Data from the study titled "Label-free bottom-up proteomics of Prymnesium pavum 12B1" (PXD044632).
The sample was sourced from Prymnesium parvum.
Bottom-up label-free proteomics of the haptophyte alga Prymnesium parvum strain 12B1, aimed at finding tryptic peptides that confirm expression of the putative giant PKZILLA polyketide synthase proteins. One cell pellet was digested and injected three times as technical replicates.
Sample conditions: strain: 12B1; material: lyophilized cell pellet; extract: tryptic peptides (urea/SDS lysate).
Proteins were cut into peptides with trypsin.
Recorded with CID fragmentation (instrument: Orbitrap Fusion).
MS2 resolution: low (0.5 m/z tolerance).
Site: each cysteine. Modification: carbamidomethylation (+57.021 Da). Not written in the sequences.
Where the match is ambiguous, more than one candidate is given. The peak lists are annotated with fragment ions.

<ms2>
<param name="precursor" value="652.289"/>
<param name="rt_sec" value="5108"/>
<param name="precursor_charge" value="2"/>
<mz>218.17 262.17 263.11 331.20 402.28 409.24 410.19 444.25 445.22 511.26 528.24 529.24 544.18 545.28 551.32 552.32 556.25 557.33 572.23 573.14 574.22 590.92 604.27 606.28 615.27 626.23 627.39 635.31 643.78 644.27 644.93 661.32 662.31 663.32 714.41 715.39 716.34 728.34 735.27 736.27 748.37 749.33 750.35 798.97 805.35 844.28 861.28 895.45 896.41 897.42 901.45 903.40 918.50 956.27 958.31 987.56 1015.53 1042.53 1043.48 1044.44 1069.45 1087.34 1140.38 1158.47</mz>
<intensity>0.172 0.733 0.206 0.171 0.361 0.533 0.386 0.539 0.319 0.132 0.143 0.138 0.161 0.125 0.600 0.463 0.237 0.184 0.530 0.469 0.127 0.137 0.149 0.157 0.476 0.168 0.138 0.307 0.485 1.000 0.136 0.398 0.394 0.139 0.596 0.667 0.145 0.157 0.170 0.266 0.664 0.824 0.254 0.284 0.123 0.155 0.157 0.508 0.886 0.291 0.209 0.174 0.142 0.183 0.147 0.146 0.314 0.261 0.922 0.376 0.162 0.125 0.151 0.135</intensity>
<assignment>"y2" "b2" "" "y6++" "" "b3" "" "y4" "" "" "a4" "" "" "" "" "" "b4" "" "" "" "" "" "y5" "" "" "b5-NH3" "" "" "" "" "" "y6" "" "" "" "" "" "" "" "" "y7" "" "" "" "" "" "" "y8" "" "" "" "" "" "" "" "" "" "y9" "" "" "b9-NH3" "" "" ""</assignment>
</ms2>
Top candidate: FNFFSGCPEAK
Conf.: 0.99
Mods: only the fixed ones
Theoretical neutral mass: 1302.5703 Da
Share of listed intensity explained: 24%
Cleavages seen: 7 of 10
Source protein: T-complex protein 1 subunit eta (AB1Y20_012104, A0AB34IPZ6)
Protein positions: 364-374
Residues the ladder does not order: F1-N2, P8-E9, A10-K11